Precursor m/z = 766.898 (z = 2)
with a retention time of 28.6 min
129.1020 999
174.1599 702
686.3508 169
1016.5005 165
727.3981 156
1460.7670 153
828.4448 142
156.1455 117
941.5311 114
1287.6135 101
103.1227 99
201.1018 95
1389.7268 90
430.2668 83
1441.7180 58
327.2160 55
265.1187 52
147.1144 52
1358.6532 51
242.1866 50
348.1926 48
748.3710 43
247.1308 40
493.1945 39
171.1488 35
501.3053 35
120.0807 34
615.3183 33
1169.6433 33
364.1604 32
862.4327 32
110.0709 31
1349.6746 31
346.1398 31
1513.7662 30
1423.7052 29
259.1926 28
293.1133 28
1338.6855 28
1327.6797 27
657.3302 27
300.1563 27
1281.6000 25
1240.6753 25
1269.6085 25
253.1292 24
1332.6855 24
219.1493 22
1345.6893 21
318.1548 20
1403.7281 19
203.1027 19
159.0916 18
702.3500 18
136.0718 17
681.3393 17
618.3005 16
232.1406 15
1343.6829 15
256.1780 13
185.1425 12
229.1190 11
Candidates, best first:
* EYAEVITPEAPSVK (high, 99%)
Modifications: none
Elemental formula: C69H109N15O24
Calculated mass: 1531.7770 Da
Share of listed intensity explained: 43%
Observed mass: 1531.781 Da
Matched peaks: y1-H2O at 129.10, y7 at 727.40, y8 at 828.44, y9 at 941.53, b12 at 1287.61, y4 at 430.27, a2 at 265.12, y1 at 147.11, b4 at 493.19, y5 at 501.31, y11 at 1169.64, b3-H2O at 346.14, b2 at 293.11, internal AEV at 300.16, y12 at 1240.68, b12-H2O at 1269.61, y13 at 1403.73

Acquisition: Proteins were proteolysed with trypsin.